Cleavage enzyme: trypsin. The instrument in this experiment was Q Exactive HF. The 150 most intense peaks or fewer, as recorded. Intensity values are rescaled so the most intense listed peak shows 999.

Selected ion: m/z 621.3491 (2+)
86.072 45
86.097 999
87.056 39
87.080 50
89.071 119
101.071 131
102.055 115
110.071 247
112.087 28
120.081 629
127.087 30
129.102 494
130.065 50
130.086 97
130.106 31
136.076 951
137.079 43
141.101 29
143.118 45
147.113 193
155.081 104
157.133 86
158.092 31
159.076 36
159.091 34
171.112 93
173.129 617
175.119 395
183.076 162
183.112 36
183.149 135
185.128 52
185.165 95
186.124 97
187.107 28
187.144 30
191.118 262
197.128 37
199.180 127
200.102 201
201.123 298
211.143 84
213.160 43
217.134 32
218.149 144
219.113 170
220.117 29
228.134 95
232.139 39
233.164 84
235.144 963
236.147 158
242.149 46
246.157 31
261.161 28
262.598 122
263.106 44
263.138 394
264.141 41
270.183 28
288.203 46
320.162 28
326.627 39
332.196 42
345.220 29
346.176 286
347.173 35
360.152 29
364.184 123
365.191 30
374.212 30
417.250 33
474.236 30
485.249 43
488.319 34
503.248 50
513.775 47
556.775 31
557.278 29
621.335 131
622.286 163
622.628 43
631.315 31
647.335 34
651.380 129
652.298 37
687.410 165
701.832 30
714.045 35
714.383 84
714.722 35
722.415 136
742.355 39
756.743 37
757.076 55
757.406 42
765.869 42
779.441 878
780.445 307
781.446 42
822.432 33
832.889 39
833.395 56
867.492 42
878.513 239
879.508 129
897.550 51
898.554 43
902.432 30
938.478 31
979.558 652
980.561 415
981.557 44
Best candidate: YVTVGAYSLLR
Assignment confidence: 99%
Modified residues: none
Chemical formula: C58H92N14O16
Calculated mass: 1240.6816 Da
Bonds covered: 8 of 10
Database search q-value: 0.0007
Precursor neutral mass: 1240.684 Da
Order not fixed by the main ion series: Y1-V2, S8-L9
Assigned peaks: 175.119 = y1 | 288.203 = y2 | 488.319 = y4 | 651.380 = y5 | 722.415 = y6 | 779.441 = y7 | 878.513 = y8 | 979.558 = y9 | 263.138 = b2 | 364.184 = b3 | 158.092 = y1-NH3 | 346.176 = b3-H2O | 235.144 = a2 | 173.129 = int(VT-CO) | 183.112 = int(VT-H2O) | 201.123 = int(VT) | 228.134 = int(VGA) | 86.097 = immonium L/I | 112.087 = immonium R-NH3 | 136.076 = immonium Y | 137.079 = immonium Y isotope | 236.147 = a2 isotope | 264.141 = b2 isotope | 365.191 = b3 isotope | 780.445 = y7 isotope | 781.446 = y7 2nd isotope | 980.561 = y9 isotope | 981.557 = y9 2nd isotope